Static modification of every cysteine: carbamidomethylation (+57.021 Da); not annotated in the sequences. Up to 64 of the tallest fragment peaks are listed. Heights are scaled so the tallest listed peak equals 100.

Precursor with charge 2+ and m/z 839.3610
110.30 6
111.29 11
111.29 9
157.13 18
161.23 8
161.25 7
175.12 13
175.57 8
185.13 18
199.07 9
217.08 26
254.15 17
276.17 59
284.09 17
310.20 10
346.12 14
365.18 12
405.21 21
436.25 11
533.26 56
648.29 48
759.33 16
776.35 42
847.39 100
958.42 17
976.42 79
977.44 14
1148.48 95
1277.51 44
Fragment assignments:
- 175.12: y1 +R
- 276.17: y2 +T
- 405.21: y3 +E
- 533.26: y4 +Q
- 648.29: y5 +D
- 776.35: y6 +Q
- 847.39: y7 +A
- 976.42: y8 +E
- 1148.48: y10 +GD
- 1277.51: y11 +E
- 185.13: b2 +LA
- 759.33: y6-NH3
- 958.42: y8-H2O
- 254.15: b3-H2O
- 157.13: a2
- 199.07: SE-H2O internal
- 217.08: SE internal
- 346.12: SEE internal
Call: LASEEGDEAQDQETR - confident
PTMs: none
Bond coverage: 11 of 14
Source protein: Zinc finger protein DPF3 (DPF3, Q92784)
Taxon: Homo sapiens
Neutral mass: 1676.707 Da
Order not fixed by the main ion series: L1-A2, S3-E4, G6-D7

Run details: Sample source (organism): Homo sapiens. Fragmentation: HCD.